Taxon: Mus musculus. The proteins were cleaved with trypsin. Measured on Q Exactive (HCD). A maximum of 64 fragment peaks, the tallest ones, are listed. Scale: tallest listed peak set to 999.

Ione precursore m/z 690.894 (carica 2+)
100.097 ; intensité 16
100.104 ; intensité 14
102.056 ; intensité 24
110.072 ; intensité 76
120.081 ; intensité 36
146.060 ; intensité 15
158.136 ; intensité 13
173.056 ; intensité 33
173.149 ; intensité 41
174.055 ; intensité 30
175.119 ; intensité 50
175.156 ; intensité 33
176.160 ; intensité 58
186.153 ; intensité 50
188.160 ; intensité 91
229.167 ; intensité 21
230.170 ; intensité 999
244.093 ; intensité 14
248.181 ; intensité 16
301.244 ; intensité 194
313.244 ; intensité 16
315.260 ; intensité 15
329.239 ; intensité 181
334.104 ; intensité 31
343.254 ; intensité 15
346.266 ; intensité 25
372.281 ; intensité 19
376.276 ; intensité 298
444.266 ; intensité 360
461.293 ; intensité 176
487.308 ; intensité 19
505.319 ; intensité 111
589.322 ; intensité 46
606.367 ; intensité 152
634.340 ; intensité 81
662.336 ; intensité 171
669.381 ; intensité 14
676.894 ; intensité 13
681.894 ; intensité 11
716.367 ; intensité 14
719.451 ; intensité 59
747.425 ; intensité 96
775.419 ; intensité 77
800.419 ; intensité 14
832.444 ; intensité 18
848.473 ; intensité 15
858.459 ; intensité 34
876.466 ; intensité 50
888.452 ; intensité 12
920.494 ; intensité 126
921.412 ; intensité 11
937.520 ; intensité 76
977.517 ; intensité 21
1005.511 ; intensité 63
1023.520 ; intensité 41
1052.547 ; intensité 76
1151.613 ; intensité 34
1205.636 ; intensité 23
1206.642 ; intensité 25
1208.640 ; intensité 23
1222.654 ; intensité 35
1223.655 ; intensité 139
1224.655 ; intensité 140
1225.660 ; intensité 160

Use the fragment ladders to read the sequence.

In neutral form, the 2+ precursor at m/z 690.894 has a mass of 1379.773 Da.

y ladder, starting at 19.018 for water plus a proton, read from the C-terminus:
y1 376.276: +357.258 = K(+229.16)
y2 505.319: +129.043 = E
y3 606.367: +101.048 = T
y4 719.451: +113.084 = L/I
y? 937.520: +218.069 = a gap that fits A + M(+15.99), or M + S (order open)
y? 1052.547: +115.027 = D
Intact peptide (MH+) less the final y ion: 328.23 = V with the terminal +229.16

We read the b series from the N-terminus, starting from a proton (1.007):
b1 329.239: +328.232 = V with the terminal +229.16
b2 444.266: +115.027 = D
b? 662.336: +218.070 = a gap that fits A + M(+15.99), or M + S (order open)
b? 775.419: +113.083 = L/I
b? 876.466: +101.047 = T
b? 1005.511: +129.045 = E
Step from the last b ion to MH+ less water: 357.26 = K(+229.16)

Together the steps give [TMT6plex]-VD{218.070}LTEK[TMT6plex], with each open stretch written as its mass. Leu and Ile weigh the same, so both are written L.

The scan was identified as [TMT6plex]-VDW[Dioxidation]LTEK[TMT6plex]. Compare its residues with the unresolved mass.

W[Dioxidation] weighs 218.069, for the gap of 218.070.
Peptide mass: 1379.770 Da (calculated).

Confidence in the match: 90%
Explained peaks: immonium E 102.056, whole tag 230.170, a1 301.244, b1 329.239, internal-DW[Dioxidation] 334.104, y1 376.276, b2 444.266, y2-H2O 487.308, y2 505.319, y3 606.367, a3 634.340, b3 662.336, p-H2O++ 681.894, y4 719.451, a4 747.425, b4 775.419, a5 848.473, b5-H2O 858.459, b5 876.466, y5-NH3 920.494, y5 937.520, a6 977.517, b6 1005.511, y6 1052.547